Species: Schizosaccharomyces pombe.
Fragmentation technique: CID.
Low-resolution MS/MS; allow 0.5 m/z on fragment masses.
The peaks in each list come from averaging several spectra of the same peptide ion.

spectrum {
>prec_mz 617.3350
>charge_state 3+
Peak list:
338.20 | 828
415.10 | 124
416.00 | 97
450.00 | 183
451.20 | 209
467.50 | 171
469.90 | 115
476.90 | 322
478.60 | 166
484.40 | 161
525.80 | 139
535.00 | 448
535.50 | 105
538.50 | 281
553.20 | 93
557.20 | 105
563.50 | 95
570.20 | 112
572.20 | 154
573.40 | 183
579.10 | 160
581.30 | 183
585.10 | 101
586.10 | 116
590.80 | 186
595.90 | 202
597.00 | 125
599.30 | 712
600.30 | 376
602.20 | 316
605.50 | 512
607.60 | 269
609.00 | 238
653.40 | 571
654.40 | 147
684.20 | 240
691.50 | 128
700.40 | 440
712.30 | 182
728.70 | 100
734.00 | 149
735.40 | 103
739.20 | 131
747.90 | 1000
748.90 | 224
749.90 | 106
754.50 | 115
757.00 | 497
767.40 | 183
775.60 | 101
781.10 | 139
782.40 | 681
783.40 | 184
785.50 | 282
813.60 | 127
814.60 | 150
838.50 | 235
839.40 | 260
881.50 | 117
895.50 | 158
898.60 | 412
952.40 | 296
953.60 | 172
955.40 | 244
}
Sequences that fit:
1) QLLETSLIGLEDSIYR (0.99)
Mods: none; Share of listed intensity explained: 48%; Bond coverage: 9 of 15; Organism: Schizosaccharomyces pombe; Residues the ladder does not order: Q1-E4, T5-L7, D12-S13
Fragment ions: 338.20 (y2), 450.00 (b8(2+)), 451.20 (y3), 476.90 (y8(2+)), 478.60 (b9(2+)), 484.40 (b4), 535.00 (b10(2+)), 599.30 (b11(2+)), 653.40 (y5), 700.40 (b13(2+)), 747.90 (b14-H2O(2+) or y13(2+)), 757.00 (b14(2+)), 782.40 (y6), 783.40 (y6 13C), 785.50 (b7), 838.50 (b15(2+)), 895.50 (y7), 898.60 (b8)